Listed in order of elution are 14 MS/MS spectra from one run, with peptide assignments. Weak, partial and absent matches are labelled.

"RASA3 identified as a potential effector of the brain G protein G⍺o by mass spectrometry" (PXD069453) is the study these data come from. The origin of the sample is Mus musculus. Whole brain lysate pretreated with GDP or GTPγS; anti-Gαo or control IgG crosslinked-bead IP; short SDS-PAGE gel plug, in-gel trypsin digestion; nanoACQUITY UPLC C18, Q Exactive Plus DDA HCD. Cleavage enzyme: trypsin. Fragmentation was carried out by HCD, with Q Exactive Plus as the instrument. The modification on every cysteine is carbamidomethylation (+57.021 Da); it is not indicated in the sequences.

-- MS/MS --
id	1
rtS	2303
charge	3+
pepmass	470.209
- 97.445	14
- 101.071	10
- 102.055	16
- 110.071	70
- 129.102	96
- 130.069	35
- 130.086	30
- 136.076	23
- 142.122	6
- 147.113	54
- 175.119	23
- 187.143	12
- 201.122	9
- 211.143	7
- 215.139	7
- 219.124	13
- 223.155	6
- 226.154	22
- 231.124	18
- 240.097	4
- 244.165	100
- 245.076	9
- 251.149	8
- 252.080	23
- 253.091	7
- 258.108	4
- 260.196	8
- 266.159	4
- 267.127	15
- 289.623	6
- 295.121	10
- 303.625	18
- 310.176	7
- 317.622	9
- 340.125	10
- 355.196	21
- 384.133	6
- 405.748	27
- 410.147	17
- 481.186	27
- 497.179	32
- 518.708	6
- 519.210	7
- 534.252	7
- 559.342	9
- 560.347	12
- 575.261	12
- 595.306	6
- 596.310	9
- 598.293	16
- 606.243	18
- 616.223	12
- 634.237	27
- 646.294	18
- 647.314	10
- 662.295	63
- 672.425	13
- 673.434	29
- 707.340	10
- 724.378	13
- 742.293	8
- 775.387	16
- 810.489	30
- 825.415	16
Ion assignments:
147.113 y1
244.165 y2
575.261 y5
662.295 y6
775.387 y7
295.121 b2
410.147 b3
497.179 b4
634.237 b5
317.622 b5++
518.708 b9++
129.102 y1-H2O
130.086 y1-NH3
226.154 y2-H2O
355.196 y3-H2O
616.223 b5-H2O
130.069 a1
267.127 a2
606.243 a5
201.122 int LS
223.155 int HL-CO
245.076 int DE
251.149 int HL
253.091 int HD
340.125 int HDS
102.055 Imm-E
110.071 Imm-H
519.210 b9++ 13C
Leading candidate: (+26.02)-MHDSHLSSDEPK
P(correct): 90%
Other contenders: none in contention
Share of listed intensity explained: 61%
Bonds covered: 9 of 11
From protein: Excitatory amino acid transporter 2 (Slc1a2, P43006)
Order taken from the database: M1-H2, S8-D9

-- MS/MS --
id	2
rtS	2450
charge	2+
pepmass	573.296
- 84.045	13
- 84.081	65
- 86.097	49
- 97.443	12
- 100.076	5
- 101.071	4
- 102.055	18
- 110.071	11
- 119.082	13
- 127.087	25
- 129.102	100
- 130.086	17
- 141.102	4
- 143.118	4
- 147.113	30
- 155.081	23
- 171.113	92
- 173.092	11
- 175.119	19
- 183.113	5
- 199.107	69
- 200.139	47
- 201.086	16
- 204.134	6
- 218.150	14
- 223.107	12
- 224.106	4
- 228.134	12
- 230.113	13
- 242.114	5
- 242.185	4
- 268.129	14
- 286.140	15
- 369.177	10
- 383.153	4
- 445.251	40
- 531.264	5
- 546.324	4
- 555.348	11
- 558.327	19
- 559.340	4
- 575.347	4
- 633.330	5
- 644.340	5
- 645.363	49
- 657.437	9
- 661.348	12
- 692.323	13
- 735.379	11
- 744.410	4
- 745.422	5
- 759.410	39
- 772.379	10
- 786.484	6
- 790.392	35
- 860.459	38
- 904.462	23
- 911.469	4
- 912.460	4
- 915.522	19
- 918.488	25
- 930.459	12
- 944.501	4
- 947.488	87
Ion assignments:
175.119 y1
445.251 y4
645.363 y6
759.410 y7
860.459 y8
947.488 y9
199.107 b2
286.140 b3
772.379 b8
930.459 y9-NH3
268.129 b3-H2O
369.177 b4-H2O
100.076 a1
171.113 a2
84.045 Imm-Q-NH3
86.097 Imm-L/I
101.071 Imm-Q
Leading candidate: (+26.02)-TASTNSIAQAR
P(correct): 60%
Other contenders: none in contention

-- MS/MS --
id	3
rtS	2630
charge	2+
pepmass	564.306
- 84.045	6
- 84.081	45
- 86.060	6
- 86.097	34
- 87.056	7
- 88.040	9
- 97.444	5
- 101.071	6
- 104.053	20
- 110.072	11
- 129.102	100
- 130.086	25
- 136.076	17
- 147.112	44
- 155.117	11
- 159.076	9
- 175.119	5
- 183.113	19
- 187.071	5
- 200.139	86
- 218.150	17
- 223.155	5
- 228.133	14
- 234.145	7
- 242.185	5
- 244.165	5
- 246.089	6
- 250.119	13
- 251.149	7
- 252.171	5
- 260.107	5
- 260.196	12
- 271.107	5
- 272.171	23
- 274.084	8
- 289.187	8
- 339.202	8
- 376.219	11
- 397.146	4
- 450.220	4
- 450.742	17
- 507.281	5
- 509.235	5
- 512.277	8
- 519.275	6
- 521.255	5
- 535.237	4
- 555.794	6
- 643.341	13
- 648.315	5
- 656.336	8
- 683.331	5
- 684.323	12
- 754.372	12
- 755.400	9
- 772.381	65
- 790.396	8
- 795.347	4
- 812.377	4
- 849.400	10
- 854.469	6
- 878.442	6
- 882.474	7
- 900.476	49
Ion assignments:
147.112 y1
218.150 y2
289.187 y3
376.219 y4
643.341 y7
772.381 y8
900.476 y9
450.742 y9++
507.281 y10++
228.133 b2
129.102 y1-H2O
130.086 y1-NH3
754.372 y8-H2O
882.474 y9-H2O
339.202 b3-NH3
87.056 a1
200.139 a2
555.794 precursor-NH3++
159.076 int SA
242.185 int LK
84.045 Imm-E-H2O
84.081 Imm-K-NH3
86.097 Imm-L/I
Leading candidate: NLKED(-18.01)GISAAK
P(correct): 80%
Other contenders: none in contention

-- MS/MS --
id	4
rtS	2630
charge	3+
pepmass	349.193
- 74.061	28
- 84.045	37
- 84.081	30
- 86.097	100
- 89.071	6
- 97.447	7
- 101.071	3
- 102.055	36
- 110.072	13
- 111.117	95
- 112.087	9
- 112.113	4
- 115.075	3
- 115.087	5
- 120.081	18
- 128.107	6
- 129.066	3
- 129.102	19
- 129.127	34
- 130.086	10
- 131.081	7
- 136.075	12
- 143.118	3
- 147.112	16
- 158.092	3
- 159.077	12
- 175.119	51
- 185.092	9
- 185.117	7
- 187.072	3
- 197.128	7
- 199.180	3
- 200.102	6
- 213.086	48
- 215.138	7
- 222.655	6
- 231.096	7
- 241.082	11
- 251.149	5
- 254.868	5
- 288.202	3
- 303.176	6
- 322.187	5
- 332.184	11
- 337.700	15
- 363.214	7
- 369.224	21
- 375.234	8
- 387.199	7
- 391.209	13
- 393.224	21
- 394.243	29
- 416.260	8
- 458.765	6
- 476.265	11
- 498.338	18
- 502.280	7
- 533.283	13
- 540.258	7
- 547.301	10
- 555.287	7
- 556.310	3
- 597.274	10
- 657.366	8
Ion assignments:
175.119 y1
369.224 y3
185.117 y3++
555.287 y5
391.209 b3
547.301 b5
387.199 b7++
158.092 y1-NH3
363.214 a3
84.045 Imm-E-H2O
102.055 Imm-E
112.087 Imm-R-NH3
120.081 Imm-F
Leading candidate: RSFVGEPPR selected as M+1
P(correct): 98%
Other contenders: none in contention
Share of listed intensity explained: 24%
Bonds covered: 6 of 8
From protein: Intercellular adhesion molecule 5 (Icam5, Q60625)
Order taken from the database: R1-F3

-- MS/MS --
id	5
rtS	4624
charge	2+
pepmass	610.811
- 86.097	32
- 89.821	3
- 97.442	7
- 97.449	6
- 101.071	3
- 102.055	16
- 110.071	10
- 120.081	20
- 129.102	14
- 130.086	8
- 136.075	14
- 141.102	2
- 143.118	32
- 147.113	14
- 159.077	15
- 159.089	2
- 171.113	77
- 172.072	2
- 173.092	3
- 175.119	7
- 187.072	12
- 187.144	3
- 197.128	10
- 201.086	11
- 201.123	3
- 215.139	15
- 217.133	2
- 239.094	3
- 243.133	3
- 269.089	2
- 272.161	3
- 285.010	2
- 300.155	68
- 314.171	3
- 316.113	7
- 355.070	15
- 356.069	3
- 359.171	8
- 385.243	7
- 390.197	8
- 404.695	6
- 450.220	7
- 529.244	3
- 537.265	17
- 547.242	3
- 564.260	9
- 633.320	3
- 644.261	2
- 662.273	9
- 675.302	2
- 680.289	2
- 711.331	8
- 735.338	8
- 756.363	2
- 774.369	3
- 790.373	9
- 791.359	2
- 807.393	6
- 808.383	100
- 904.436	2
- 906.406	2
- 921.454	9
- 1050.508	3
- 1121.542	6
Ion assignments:
147.113 y1
450.220 y4
564.260 y5
711.331 y6
808.383 y7
404.695 y7++
1050.508 y9
1121.542 y10
171.113 b2
300.155 b3
129.102 y1-H2O
130.086 y1-NH3
547.242 y5-NH3
790.373 y7-H2O
791.359 y7-NH3
904.436 y8-NH3
143.118 a2
272.161 a3
173.092 int AE-CO
201.086 int AE
215.139 int EI-CO
243.133 int EI
314.171 int AEI
359.171 int PFN
662.273 int PFNSTN(+0.98)
86.097 Imm-L/I
102.055 Imm-E
120.081 Imm-F
Leading candidate: VAEIPFNSTN(+0.98)K
P(correct): 95%
Other contenders: none in contention
Share of listed intensity explained: 70%
Bonds covered: 8 of 10
Order taken from the database: S8-N10

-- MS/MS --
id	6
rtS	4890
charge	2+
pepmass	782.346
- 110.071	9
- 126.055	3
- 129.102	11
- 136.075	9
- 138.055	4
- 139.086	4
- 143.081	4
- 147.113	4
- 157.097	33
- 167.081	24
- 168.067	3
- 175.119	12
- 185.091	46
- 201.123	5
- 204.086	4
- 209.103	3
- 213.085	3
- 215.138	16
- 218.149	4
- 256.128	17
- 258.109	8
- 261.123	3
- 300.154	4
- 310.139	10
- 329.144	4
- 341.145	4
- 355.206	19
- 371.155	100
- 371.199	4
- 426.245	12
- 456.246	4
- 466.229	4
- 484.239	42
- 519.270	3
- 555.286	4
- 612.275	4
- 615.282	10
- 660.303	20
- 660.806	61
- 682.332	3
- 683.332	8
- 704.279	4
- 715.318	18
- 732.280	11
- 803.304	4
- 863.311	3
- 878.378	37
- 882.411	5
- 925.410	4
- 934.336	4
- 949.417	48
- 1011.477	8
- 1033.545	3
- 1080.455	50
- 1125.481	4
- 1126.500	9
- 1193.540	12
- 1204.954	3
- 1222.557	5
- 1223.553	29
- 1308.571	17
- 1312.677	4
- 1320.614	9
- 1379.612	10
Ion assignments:
147.113 y1
218.149 y2
355.206 y3
426.245 y4
555.286 y5
715.318 y6
878.378 y7
949.417 y8
1080.455 y9
1193.540 y10
1308.571 y11
1379.612 y12
185.091 b2
256.128 b3
371.155 b4
484.239 b5
615.282 b6
129.102 y1-H2O
201.123 y2-NH3
167.081 b2-H2O
466.229 b5-H2O
157.097 a2
456.246 a5
143.081 int AA
209.103 int AH
258.109 int AAD
300.154 int ADL
110.071 Imm-H
136.075 Imm-Y
Leading candidate: (+42.01)-AAADLMAYCEAHAK
P(correct): 85%
Other contenders: none in contention
Share of listed intensity explained: 67%
Bonds covered: 12 of 13
From protein: Guanine nucleotide-binding protein G(I)/G(S)/G(O) subunit gamma-2 (Gng2, P63213)
Order taken from the database: A1-A2

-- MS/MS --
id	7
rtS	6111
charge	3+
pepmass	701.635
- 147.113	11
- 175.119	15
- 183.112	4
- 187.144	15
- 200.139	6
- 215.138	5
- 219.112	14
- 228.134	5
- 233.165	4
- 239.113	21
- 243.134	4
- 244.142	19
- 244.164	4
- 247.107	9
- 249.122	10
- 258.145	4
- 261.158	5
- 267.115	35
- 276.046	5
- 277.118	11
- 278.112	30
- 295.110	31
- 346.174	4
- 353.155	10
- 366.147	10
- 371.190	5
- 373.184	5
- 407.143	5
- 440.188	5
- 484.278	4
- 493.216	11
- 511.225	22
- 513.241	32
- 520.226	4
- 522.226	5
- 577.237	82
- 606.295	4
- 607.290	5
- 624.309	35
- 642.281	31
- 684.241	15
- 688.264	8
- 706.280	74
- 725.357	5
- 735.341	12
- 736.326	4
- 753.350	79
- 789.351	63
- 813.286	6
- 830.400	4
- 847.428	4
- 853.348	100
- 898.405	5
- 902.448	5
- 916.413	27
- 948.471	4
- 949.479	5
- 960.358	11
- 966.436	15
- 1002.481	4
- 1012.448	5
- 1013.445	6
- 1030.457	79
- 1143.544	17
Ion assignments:
175.119 y1
684.241 y5
813.286 y6
407.143 y6++
960.358 y7
239.113 b2
353.155 b3
440.188 b4
511.225 b5
624.309 b6
753.350 b7
916.413 b8
1030.457 b9
1143.544 b10
493.216 b5-H2O
247.107 b5-H2O++
606.295 b6-H2O
607.290 b6-NH3
735.341 b7-H2O
736.326 b7-NH3
898.405 b8-H2O
1012.448 b9-H2O
725.357 a7
1013.445 b9-H2O 13C
Leading candidate: THNSALEYNIFEGM(+31.99)ECR
P(correct): 90%
Other contenders: none in contention
Share of listed intensity explained: 37%
Bonds covered: 12 of 16
From protein: Dihydropyrimidinase-related protein 2 (Dpysl2, O08553)
Order taken from the database: T1-H2, G13-C16

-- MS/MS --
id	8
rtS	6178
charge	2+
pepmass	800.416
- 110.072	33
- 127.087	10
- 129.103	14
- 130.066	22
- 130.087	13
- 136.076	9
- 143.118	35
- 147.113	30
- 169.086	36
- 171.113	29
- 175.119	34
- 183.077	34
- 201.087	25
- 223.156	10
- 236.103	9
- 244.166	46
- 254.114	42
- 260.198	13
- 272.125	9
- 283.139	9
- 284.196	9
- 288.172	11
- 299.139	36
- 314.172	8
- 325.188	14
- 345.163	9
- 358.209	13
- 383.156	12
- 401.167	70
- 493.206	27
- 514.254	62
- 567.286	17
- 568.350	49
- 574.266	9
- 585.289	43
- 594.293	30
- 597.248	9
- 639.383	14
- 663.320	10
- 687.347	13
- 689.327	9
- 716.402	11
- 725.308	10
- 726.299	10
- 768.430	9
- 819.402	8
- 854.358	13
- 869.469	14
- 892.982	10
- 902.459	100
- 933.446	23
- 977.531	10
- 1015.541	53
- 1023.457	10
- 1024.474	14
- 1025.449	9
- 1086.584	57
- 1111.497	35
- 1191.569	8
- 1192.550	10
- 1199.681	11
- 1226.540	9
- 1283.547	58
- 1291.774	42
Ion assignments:
147.113 y1
260.198 y2
716.402 y6
902.459 y8
1015.541 y9
1086.584 y10
1199.681 y11
201.087 b2
272.125 b3
401.167 b4
514.254 b5
585.289 b6
129.103 y1-H2O
130.087 y1-NH3
183.077 b2-H2O
254.114 b3-H2O
383.156 b4-H2O
567.286 b6-H2O
143.118 int LG-CO
171.113 int LG
314.172 int AEL
Leading candidate: (+42.01)-ASAELALGENNEVLK
P(correct): 80%
Other contenders: none in contention

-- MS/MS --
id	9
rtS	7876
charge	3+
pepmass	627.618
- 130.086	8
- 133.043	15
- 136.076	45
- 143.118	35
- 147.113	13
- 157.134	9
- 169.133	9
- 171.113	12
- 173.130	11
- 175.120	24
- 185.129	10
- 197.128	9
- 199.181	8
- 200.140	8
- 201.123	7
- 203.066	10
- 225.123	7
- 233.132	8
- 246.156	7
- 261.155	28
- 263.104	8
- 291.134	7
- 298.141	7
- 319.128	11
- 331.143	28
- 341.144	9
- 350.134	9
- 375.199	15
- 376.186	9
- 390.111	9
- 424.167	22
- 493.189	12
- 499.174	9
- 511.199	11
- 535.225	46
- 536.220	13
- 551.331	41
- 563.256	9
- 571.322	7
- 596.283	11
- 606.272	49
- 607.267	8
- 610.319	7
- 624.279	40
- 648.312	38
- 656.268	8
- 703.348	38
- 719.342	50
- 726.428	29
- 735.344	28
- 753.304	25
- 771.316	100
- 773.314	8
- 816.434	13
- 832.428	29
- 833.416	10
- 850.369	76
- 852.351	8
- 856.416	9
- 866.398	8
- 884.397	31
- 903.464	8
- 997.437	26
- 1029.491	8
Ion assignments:
147.113 y1
261.155 y2
375.199 y3
535.225 y4
648.312 y5
735.344 y6
850.369 y7
997.437 y8
424.167 b3
511.199 b4
624.279 b5
771.316 b6
884.397 b7
130.086 y1-NH3
493.189 b4-H2O
606.272 b5-H2O
753.304 b6-H2O
866.398 b7-H2O
596.283 a5
173.130 int SL-CO
201.123 int SL
203.066 int DS
263.104 int FD
350.134 int FDS
376.186 int LFD
133.043 Imm-C(cam)
Leading candidate: (+26.02)-MHESLM(+15.99)LFDSICNNK
P(correct): 90%
Other contenders: none in contention
Share of listed intensity explained: 53%
Bonds covered: 12 of 14
From protein: Guanine nucleotide-binding protein G(o) subunit alpha (Gnao1, P18872)
Order taken from the database: M1-E3

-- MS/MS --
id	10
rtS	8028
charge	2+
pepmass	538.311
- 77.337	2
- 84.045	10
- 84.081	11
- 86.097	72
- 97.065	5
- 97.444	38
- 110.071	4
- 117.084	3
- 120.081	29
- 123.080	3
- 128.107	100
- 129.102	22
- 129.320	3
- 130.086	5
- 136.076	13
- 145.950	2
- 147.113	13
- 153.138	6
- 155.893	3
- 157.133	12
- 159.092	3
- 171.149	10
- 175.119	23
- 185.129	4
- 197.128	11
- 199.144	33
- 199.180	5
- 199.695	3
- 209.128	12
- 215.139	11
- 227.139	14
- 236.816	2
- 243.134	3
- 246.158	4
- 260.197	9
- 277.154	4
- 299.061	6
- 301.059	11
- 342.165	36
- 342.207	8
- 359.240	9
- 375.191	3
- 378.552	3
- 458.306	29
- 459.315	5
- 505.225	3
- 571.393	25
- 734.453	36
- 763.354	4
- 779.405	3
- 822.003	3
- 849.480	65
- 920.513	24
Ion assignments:
175.119 y1
246.158 y2
359.240 y3
458.306 y4
571.393 y5
734.453 y6
849.480 y7
920.513 y8
227.139 b2
342.165 b3
505.225 b4
342.207 y3-NH3
209.128 b2-H2O
128.107 a1
199.144 a2
157.133 int LA-CO
185.129 int LA
277.154 int YL
86.097 Imm-L/I
136.076 Imm-Y
Leading candidate: (+42.01)-LADYLVLAR
P(correct): 90%
Other contenders: none in contention
Share of listed intensity explained: 68%
Bonds covered: 8 of 8
From protein: Long-chain-fatty-acid--CoA ligase ACSBG1 (Acsbg1, Q99PU5)
Order taken from the database: none

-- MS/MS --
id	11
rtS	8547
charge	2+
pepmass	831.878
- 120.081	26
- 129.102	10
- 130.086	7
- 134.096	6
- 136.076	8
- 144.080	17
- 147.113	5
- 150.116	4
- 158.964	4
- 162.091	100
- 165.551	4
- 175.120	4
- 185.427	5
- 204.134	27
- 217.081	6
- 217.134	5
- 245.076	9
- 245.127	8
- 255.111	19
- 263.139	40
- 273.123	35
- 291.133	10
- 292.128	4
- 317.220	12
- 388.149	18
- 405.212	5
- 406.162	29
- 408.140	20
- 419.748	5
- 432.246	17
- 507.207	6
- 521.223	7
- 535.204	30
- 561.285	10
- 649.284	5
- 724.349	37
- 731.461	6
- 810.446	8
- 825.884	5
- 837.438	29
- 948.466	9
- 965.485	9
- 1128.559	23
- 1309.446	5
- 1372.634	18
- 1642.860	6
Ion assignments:
147.113 y1
204.134 y2
317.220 y3
432.246 y4
561.285 y5
724.349 y6
837.438 y7
965.485 y8
1128.559 y9
1372.634 y11
291.133 b2
406.162 b3
535.204 b4
129.102 y1-H2O
130.086 y1-NH3
948.466 y8-NH3
273.123 b2-H2O
388.149 b3-H2O
162.091 a1
263.139 a2
507.207 a4
217.081 int TD
245.076 int DE
292.128 int YQ
405.212 int YQL
408.140 int DEY
521.223 int LYED
120.081 Imm-F
136.076 Imm-Y
Leading candidate: (+42.01)-FTDEYQLYEDIGK
P(correct): 85%
Other contenders: none in contention
Share of listed intensity explained: 83%
Bonds covered: 11 of 12
From protein: Calcium/calmodulin-dependent protein kinase type II subunit beta (Camk2b, P28652)
Order taken from the database: F1-T2

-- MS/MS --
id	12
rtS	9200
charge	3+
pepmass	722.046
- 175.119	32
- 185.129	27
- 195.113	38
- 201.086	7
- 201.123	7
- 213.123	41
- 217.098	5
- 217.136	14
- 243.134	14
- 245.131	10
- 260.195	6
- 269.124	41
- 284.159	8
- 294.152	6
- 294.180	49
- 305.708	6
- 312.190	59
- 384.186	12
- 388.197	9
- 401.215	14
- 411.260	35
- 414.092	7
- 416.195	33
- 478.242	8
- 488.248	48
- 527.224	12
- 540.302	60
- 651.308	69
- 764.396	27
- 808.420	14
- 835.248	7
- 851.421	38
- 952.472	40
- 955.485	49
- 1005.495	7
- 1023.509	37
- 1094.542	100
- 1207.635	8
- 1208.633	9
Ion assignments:
175.119 y1
955.485 b10
478.242 b10++
1208.633 b12
1094.542 y10-NH3
Leading candidate: RPHPQGAPGGPRVPRGGCPGR selected as M+1
P(correct): 45%
Other contenders: TVPTTGTSKTTSSANGRQTLR (5%)

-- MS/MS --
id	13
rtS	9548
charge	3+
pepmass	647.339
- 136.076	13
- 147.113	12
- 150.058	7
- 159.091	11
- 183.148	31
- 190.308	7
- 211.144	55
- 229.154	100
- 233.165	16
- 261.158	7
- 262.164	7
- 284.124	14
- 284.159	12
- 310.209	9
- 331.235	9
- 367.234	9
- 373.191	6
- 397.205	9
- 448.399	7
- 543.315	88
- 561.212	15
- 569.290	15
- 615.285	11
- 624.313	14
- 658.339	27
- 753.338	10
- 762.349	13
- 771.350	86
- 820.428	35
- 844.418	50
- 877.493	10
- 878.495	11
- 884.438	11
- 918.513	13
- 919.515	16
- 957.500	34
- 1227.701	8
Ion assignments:
147.113 y1
331.235 y3
543.315 y5
658.339 y6
844.418 y7
957.500 y8
211.144 b2
310.209 b3
367.234 b4
569.290 b6
771.350 b8
884.438 b9
753.338 b8-H2O
183.148 a2
284.124 int PDA
397.205 int PDAL
159.091 Imm-W
Leading candidate: (+26.02)-IAVGSDSDLVIWDPDALK
P(correct): 90%
Other contenders: none in contention
Share of listed intensity explained: 59%
Bonds covered: 12 of 17
From protein: Dihydropyrimidinase-related protein 3 (Dpysl3, Q62188)
Order taken from the database: I1-A2, S5-D6, S7-D8, P14-D15, A16-L17

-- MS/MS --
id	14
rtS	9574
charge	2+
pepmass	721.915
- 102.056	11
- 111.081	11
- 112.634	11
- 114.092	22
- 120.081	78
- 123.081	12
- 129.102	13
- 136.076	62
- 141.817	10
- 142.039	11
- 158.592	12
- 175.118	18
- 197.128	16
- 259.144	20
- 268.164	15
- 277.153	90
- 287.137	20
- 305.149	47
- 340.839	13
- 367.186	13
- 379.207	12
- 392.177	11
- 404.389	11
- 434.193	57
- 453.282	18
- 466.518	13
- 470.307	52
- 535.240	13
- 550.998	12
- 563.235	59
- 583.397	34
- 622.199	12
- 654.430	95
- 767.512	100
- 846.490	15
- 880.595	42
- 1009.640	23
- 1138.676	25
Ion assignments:
175.118 y1
470.307 y4
583.397 y5
654.430 y6
767.512 y7
880.595 y8
1009.640 y9
1138.676 y10
305.149 b2
434.193 b3
563.235 b4
453.282 y4-NH3
287.137 b2-H2O
114.092 a1
277.153 a2
535.240 a4
197.128 int PV
102.056 Imm-E
136.076 Imm-Y
Leading candidate: (+42.01)-VYEELLAIPVVR
P(correct): 90%
Other contenders: none in contention
Share of listed intensity explained: 73%
Bonds covered: 8 of 11
From protein: Bifunctional glutamate/proline--tRNA ligase (Eprs1, Q8CGC7)
Order taken from the database: V1-Y2, P9-V11